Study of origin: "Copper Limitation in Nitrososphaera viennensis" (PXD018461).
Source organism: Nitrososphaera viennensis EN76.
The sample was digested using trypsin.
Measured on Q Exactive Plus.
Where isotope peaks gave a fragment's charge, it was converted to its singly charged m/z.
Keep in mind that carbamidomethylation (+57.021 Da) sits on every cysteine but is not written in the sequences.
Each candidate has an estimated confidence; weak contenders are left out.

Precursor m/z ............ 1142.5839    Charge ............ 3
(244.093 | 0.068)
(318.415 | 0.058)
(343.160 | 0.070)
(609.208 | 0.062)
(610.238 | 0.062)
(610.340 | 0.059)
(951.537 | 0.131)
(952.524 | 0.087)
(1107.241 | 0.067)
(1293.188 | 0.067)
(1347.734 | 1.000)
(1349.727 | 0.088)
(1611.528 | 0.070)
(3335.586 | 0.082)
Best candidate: AGDVQTILNLMTDDVVFM[Oxidation]VPGLEPFGKEVFK, probability 30%; or AGDVQTILNLM[Oxidation]TDDVVFMVPGLEPFGKEVFK, probability 30%
Neutral mass: 3424.730 Da
Ions assigned (first sequence): y(12) (1347.734); y(8) (951.537); b(4) (343.160); b(3) (244.093)